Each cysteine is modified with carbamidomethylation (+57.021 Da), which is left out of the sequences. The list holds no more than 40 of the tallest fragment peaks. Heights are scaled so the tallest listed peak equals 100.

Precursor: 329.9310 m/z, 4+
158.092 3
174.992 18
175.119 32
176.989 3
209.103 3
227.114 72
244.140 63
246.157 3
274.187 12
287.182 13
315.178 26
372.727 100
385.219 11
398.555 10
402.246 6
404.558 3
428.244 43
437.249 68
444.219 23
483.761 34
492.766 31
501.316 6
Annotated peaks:
372.727  y6++
227.114  b2-NH3
437.249  y7++
244.140  b2
428.244  y7-H2O++
175.119  y1
492.766  y8-H2O++
315.178  b3
444.219  b4
287.182  a3
274.187  y2
385.219  y3-NH3
501.316  y4
402.246  y3
158.092  b3++
Match: SRAEESRVQVR
ID confidence: secure
Calculated mass: 1315.6957 Da
Precursor error: -0.6 ppm
Bonds covered: 8 of 10
Observed mass: 1315.695 Da
Residues whose order the peaks leave open: S1-R2, S6-R7

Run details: The proteins were cleaved with trypsin. Recorded on Q Exactive.